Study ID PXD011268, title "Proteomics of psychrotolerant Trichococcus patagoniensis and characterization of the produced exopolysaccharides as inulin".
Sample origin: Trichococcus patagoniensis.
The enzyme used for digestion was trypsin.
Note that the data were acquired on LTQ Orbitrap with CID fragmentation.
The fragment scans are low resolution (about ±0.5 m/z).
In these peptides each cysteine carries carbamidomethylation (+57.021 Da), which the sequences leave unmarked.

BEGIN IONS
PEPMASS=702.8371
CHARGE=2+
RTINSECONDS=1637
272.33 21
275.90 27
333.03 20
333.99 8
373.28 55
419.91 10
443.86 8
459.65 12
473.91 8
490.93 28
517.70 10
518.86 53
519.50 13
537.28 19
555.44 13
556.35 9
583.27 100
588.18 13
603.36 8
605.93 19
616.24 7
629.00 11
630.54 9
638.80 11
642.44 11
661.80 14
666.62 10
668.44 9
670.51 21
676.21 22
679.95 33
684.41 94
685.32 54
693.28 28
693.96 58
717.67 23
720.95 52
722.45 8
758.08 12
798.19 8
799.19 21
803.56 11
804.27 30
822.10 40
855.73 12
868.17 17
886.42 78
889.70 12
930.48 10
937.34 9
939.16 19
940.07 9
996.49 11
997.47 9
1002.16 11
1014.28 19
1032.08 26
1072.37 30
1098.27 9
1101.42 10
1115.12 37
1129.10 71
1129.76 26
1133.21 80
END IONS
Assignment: M[+15.9949]QGWSDTPLTPR
Posterior probability: 0.99
Chemical formula: C60H93N17O20S | Calculated mass: 1403.6503 Da | Share of listed intensity explained: 61% | From protein: Putative phosphoglycerate mutase (C8U37_105174, A0A2T5IN77) | Location: 23-34 | Protein's organism: Trichococcus patagoniensis | Measured neutral mass: 1403.660 Da | Order not shown by the fragments: M1-Q2, P8-L9, P11-R12
Peaks accounted for: b2 (275.90), b3 (333.03), y3 (373.28), y8(2+) (443.86), a4 (490.93), b4 (518.86), y5 (583.27), b5-H2O (588.18), b5 (605.93), y6 (684.41), y6+i (685.32), prec-H2O(2+) (693.96), b6 (720.95), y7 (799.19), b7 (822.10), y8 (886.42), b9-H2O (1014.28), b9 (1032.08), y9 (1072.37), y10 (1129.10), b10 (1133.21)